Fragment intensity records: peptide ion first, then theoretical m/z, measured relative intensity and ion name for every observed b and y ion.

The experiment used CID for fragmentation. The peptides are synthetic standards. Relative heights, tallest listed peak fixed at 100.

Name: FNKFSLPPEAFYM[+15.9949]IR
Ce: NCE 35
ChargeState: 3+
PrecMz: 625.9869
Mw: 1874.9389
mz_array: [218.1228, 262.1186, 269.1446, 288.2030, 299.6545, 369.2027, 373.1887, 390.2136, 408.7073, 417.7291, 435.2384, 466.2554, 473.2286, 521.7549, 530.7767, 537.2820, 566.2953, 570.2813, 598.3018, 639.8295, 670.3394, 721.3611, 737.3981, 743.8736, 745.3702, 794.8788, 807.9211, 816.4073, 834.4509, 851.4209, 864.9425, 931.5036, 945.4499, 1042.5027, 1060.5463, 1131.5834, 1139.5554, 1278.6517]
intensity_array: [1, 1, 1, 1, 1, 1, 3, 1, 5, 5, 4, 2, 1, 8, 7, 1, 12, 100, 16, 3, 1, 3, 38, 3, 15, 1, 8, 6, 2, 3, 1, 1, 2, 10, 1, 2, 1, 1]
assignment: ["y_3++", "b_2", "b_4++", "y_2", "y_4++", "b_6++", "y_5++", "b_3", "y_6++", "b_7++", "y_3", "b_8++", "y_7++", "y_8++", "b_9++", "b_4", "b_10++", "y_9++", "y_4", "b_11++", "y_11++", "b_12++", "b_6", "y_12++", "y_5", "b_13++", "y_13++", "y_6", "b_7", "b_14++", "y_14++", "b_8", "y_7", "y_8", "b_9", "b_10", "y_9", "b_11"]

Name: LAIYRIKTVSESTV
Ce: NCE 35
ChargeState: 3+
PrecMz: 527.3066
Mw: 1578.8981
mz_array: [185.1284, 219.1339, 298.2125, 306.1660, 309.1921, 425.7295, 429.7816, 435.2086, 461.2758, 480.3055, 482.2715, 522.2406, 573.3557, 617.3770, 621.3090, 637.8770, 641.8537, 681.3930, 698.3958, 730.4610, 731.9169, 733.9143, 850.4517, 858.5560, 959.6036, 963.5357, 1058.6721, 1274.7467]
intensity_array: [3, 3, 1, 1, 1, 1, 1, 1, 1, 1, 26, 1, 1, 1, 1, 4, 6, 11, 37, 3, 100, 7, 1, 1, 1, 1, 1, 1]
assignment: ["b_2", "y_2", "b_3", "y_3", "b_5++", "y_8++", "b_7++", "y_4", "b_4", "b_8++", "y_9++", "y_5", "b_10++", "b_5", "y_6", "b_11++", "y_11++", "b_12++", "y_12++", "b_6", "b_13++", "y_13++", "y_8", "b_7", "b_8", "y_9", "b_9", "b_11"]

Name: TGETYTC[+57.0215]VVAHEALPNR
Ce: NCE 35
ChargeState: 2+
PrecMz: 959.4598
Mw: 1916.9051
mz_array: [288.1190, 289.1619, 386.2146, 389.1667, 454.2408, 499.2987, 552.2300, 553.3093, 570.3358, 610.2742, 633.3246, 653.2777, 674.7955, 683.8484, 699.3784, 710.3141, 765.3801, 813.3083, 815.3825, 815.9039, 836.4373, 872.4040, 880.4252, 907.4744, 912.3768, 1006.5428, 1011.4452, 1082.4823, 1105.6113, 1219.5413, 1265.6420, 1348.5837, 1366.6896, 1419.6208, 1529.7529, 1532.7050, 1629.7577, 1630.8007, 1743.8007]
intensity_array: [1, 1, 55, 2, 1, 23, 3, 3, 37, 1, 5, 2, 1, 7, 42, 1, 17, 3, 1, 37, 81, 3, 10, 100, 7, 78, 8, 5, 32, 21, 40, 24, 37, 23, 7, 55, 1, 2, 3]
assignment: ["b_3", "y_2", "y_3", "b_4", "y_8++", "y_4", "b_5", "y_10++", "y_5", "b_11++", "y_11++", "b_6", "b_12++", "y_12++", "y_6", "b_13++", "y_13++", "b_7", "b_15++", "y_14++", "y_7", "b_16++", "y_15++", "y_8", "b_8", "y_9", "b_9", "b_10", "y_10", "b_11", "y_11", "b_12", "y_12", "b_13", "y_13", "b_14", "b_15", "y_14", "b_16"]

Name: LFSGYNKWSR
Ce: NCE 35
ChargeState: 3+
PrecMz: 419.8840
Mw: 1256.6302
mz_array: [175.1190, 224.6188, 261.1598, 262.1510, 288.6663, 345.6877, 348.1918, 405.2133, 405.7109, 427.2194, 448.2303, 455.7301, 499.2462, 542.2665, 568.2766, 572.7803, 576.3253, 682.3195, 690.3682, 810.4145, 996.4938]
intensity_array: [1, 1, 17, 3, 1, 1, 1, 1, 1, 1, 2, 4, 100, 1, 1, 34, 1, 1, 1, 1, 1]
assignment: ["y_1", "y_3++", "b_2", "y_2", "y_4++", "y_5++", "b_3", "b_4", "b_7++", "y_6++", "y_3", "y_7++", "y_8++", "b_9++", "b_5", "y_9++", "y_4", "b_6", "y_5", "b_7", "b_8"]

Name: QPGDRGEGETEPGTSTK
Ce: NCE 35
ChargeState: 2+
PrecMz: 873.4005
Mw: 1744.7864
mz_array: [283.1401, 335.1925, 399.1805, 436.2402, 475.2273, 493.2617, 554.2681, 590.3144, 611.2896, 674.8206, 706.3079, 719.3570, 740.3322, 760.8448, 797.3536, 800.3477, 809.3712, 820.4047, 926.3962, 949.4473, 1006.4688, 1135.5114, 1156.4866, 1192.5328, 1253.5393, 1348.6339, 1463.6609, 1520.6824]
intensity_array: [1, 5, 1, 3, 1, 1, 2, 100, 1, 19, 2, 8, 7, 43, 10, 25, 8, 25, 6, 1, 22, 3, 39, 4, 2, 7, 4, 1]
assignment: ["b_3", "y_3", "b_8++", "y_4", "y_9++", "y_5", "b_5", "y_6", "b_6", "y_13++", "b_14++", "y_7", "b_7", "y_15++", "b_8", "b_16++", "y_16++", "y_8", "b_9", "y_9", "y_10", "y_11", "b_11", "y_12", "b_12", "y_13", "y_14", "y_15"]

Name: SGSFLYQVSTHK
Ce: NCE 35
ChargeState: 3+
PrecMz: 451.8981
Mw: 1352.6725
mz_array: [145.0608, 147.1128, 193.1133, 232.0928, 236.6293, 284.1717, 286.1635, 350.1928, 379.1612, 385.2194, 431.7245, 472.2514, 488.2665, 492.2453, 561.8007, 571.3198, 633.8275, 655.3086, 699.3784, 783.3672, 862.4418, 882.4356, 975.5258]
intensity_array: [13, 1, 1, 8, 3, 1, 4, 4, 1, 3, 32, 20, 83, 5, 100, 19, 30, 2, 4, 2, 2, 1, 1]
assignment: ["b_2", "y_1", "y_3++", "b_3", "y_4++", "y_2", "y_5++", "y_6++", "b_4", "y_3", "y_7++", "y_4", "y_8++", "b_5", "y_9++", "y_5", "y_11++", "b_6", "y_6", "b_7", "y_7", "b_8", "y_8"]

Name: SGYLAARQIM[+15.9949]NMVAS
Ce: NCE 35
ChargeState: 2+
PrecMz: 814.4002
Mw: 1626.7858
mz_array: [276.1554, 308.1241, 360.1954, 407.1959, 421.2082, 424.2247, 492.2453, 521.2388, 533.2626, 554.2844, 563.2824, 604.2997, 611.3058, 668.2742, 676.8261, 719.3835, 726.3604, 742.3734, 761.8789, 781.3583, 847.4421, 909.4169, 960.5261, 1065.5179, 1107.5615, 1136.5551, 1207.5922, 1221.6045, 1320.6763, 1352.6449, 1451.7134, 1483.7396]
intensity_array: [1, 1, 1, 1, 1, 2, 1, 2, 2, 2, 1, 7, 25, 6, 54, 2, 100, 1, 72, 1, 1, 1, 5, 1, 4, 1, 3, 2, 1, 3, 1, 1]
assignment: ["y_3", "b_3", "b_7++", "y_4", "b_4", "b_8++", "b_5", "y_5", "y_9++", "b_10++", "b_6", "y_11++", "b_11++", "y_6", "b_12++", "b_7", "b_13++", "y_13++", "b_14++", "y_7", "b_8", "y_8", "b_9", "y_9", "b_10", "y_10", "y_11", "b_11", "y_12", "b_12", "b_13", "y_13"]

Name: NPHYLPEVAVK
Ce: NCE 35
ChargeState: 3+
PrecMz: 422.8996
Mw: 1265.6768
mz_array: [147.1128, 159.1128, 175.0846, 208.6470, 212.1030, 246.1812, 256.6162, 273.1683, 313.1583, 317.2183, 321.6947, 349.1619, 361.6847, 378.2367, 416.2867, 426.2060, 459.7684, 475.7402, 511.2587, 512.2252, 528.2979, 545.3293, 560.7929, 576.8242, 625.3093, 642.3821, 722.3621, 755.4662, 851.4046, 918.5295, 950.4730, 1021.5101]
intensity_array: [2, 1, 1, 2, 1, 2, 1, 1, 39, 10, 100, 1, 10, 2, 22, 1, 1, 11, 4, 16, 8, 10, 2, 11, 36, 61, 1, 1, 2, 1, 1, 1]
assignment: ["y_1", "y_3++", "b_3++", "y_4++", "b_2", "y_2", "b_4++", "y_5++", "b_5++", "y_3", "y_6++", "b_3", "b_6++", "y_7++", "y_4", "b_7++", "y_8++", "b_8++", "b_9++", "b_4", "y_9++", "y_5", "b_10++", "y_10++", "b_5", "y_6", "b_6", "y_7", "b_7", "y_8", "b_8", "b_9"]

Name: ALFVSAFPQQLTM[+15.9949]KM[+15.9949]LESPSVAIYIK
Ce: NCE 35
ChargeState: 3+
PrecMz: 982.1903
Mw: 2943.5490
mz_array: [304.1943, 332.1969, 423.2602, 431.2653, 489.2870, 518.2973, 536.3442, 589.3344, 607.3813, 610.3503, 706.4498, 736.4028, 793.4818, 821.4332, 833.4556, 863.4388, 871.9570, 890.5346, 919.9808, 961.5142, 977.5666, 1028.0181, 1056.5576, 1076.5444, 1089.5728, 1105.0840, 1106.6093, 1120.0605, 1169.5947, 1178.6182, 1202.6569, 1205.1133, 1214.1367, 1219.6932, 1257.6527, 1261.6553, 1303.7045, 1307.1870, 1343.1870, 1366.7286, 1380.7212, 1399.7290, 1450.7399, 1494.8236, 1578.8348, 1641.8590, 1725.8702, 1742.9067, 1967.9969]
intensity_array: [1, 3, 10, 5, 3, 3, 8, 10, 8, 2, 3, 21, 8, 5, 4, 22, 14, 32, 18, 29, 1, 9, 3, 5, 3, 98, 100, 2, 12, 72, 5, 4, 26, 10, 56, 26, 6, 8, 6, 2, 7, 8, 2, 1, 1, 1, 1, 1, 1]
assignment: ["y_5++", "b_3", "y_3", "b_4", "y_9++", "b_5", "y_4", "b_6", "y_5", "y_11++", "y_6", "b_7", "y_7", "y_14++", "b_8", "b_15++", "y_15++", "y_8", "b_16++", "b_9", "y_9", "b_18++", "y_18++", "b_19++", "b_10", "y_19++", "y_10", "b_20++", "b_21++", "y_20++", "b_11", "b_22++", "y_21++", "y_11", "y_22++", "b_23++", "b_12", "y_23++", "b_24++", "y_12", "y_24++", "b_25++", "b_13", "y_13", "b_14", "y_14", "b_15", "y_15", "b_17"]